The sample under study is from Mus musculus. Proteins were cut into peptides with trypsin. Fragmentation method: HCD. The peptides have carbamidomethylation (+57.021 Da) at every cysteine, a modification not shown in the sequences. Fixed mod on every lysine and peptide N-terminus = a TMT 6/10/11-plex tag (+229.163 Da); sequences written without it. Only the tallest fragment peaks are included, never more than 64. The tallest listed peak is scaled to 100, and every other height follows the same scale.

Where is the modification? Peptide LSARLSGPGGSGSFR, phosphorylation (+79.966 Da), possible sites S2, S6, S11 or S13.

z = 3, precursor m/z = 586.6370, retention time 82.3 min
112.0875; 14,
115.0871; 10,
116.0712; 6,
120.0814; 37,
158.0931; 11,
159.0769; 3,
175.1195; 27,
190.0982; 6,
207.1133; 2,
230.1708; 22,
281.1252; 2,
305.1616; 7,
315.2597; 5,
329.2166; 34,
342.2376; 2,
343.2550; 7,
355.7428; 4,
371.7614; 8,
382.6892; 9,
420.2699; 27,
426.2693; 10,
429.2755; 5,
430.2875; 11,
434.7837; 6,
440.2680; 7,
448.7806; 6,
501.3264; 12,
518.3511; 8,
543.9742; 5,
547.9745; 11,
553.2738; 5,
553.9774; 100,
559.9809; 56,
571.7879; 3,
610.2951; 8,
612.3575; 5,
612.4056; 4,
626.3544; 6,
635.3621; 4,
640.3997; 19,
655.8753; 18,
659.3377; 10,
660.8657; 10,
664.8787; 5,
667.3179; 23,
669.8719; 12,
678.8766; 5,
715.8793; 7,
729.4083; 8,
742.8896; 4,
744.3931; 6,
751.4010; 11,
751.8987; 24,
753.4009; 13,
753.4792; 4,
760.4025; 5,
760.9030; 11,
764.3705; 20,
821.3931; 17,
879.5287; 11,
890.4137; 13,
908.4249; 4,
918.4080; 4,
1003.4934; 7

The site turns out to be S6: LSARLS(+79.97)GPGGSGSFR. Modification at S6 explains b4^2 at 329.2166, b2 at 430.2875 and b3 at 501.3264; modification at S2 does not. S6 accounts for y7 at 667.3179, y8 at 764.3705 and y9 at 821.3931, which S11 cannot do. y7 at 667.3179, y8 at 764.3705 and y9 at 821.3931: consistent with S6, not with S13.

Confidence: secure
Ion assignments: 112.0875 = imm. R-NH3; 120.0814 = imm. F; 158.0931 = y1-NH3; 159.0769 = internal SA; 175.1195 = y1; 230.1708 = intact tag; 305.1616 = y2-NH3; 315.2597 = a1; 329.2166 = b4^2; 343.2550 = b1; 382.6892 = y8^2; 420.2699 = b6-H3PO4^2; 430.2875 = b2; 448.7806 = b7-H3PO4^2; 501.3264 = b3; 553.2738 = y5; 553.9774 = precursor-H3PO4^3; 610.2951 = y6; 626.3544 = b12-H3PO4^2; 640.3997 = b4-NH3; 659.3377 = y14-H3PO4^2; 667.3179 = y7; 669.8719 = b13-H3PO4^2; 753.4792 = b5-NH3; 764.3705 = y8; 821.3931 = y9; 890.4137 = y10-H3PO4; 1003.4934 = y11-H3PO4